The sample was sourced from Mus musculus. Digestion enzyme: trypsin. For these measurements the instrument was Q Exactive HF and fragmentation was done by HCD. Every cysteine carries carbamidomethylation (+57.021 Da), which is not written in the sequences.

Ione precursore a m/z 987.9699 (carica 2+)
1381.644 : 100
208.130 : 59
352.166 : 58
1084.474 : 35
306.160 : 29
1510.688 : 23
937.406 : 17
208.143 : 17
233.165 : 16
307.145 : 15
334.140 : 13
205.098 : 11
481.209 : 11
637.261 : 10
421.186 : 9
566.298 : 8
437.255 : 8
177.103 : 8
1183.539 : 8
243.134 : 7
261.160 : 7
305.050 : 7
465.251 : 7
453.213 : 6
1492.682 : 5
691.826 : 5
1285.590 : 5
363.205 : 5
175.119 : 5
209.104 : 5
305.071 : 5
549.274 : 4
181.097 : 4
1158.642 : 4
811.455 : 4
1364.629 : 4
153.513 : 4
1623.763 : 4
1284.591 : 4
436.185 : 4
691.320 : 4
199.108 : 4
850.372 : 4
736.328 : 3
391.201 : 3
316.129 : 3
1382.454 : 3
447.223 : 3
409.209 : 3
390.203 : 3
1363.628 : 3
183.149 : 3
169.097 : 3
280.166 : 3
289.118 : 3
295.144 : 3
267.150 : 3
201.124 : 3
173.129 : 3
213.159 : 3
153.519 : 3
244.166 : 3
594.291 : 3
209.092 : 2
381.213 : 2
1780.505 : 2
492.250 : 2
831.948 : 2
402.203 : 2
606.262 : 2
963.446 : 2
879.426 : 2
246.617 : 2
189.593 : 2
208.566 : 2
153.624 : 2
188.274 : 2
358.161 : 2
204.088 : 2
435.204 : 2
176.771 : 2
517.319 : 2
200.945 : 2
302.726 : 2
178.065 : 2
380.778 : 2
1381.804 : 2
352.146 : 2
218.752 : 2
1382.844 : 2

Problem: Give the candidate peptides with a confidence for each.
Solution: GFFIEPTVFSNVTDDMR
Estimated confidence: high, 99%

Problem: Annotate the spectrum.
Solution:
173.129 int(TV-CO)
175.119 y_1
177.103 a_2
181.097 int(PT-H2O)
199.108 int(PT)
201.124 int(TV)
205.098 b_2
233.165 int(FI-CO)
243.134 int(IE)
261.160 int(FI)
267.150 int(FF-CO)
295.144 int(FF)
306.160 y_2
352.166 b_3
390.203 int(FIE)
421.186 y_3
437.255 a_4
465.251 b_4
566.298 a_5
594.291 b_5
637.261 y_5
691.320 y_12++
691.826 y_12++ M+1
736.328 y_6
850.372 y_7
937.406 y_8
1084.474 y_9
1183.539 y_10
1284.591 y_11
1285.590 y_11 M+1
1363.628 y_12-H2O
1364.629 y_12-NH3
1381.644 y_12
1492.682 y_13-H2O
1510.688 y_13
1623.763 y_14

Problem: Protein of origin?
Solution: Retinal dehydrogenase 2 (Aldh1a2, Q62148), residues 396 to 412.

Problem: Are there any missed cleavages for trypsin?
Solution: Zero.

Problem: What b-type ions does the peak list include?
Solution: b2, b3, b4 and b5.

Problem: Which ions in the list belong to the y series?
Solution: y1, y2, y3, y5, y6, y7, y8, y9, y10, y11, y12, y13 and y14.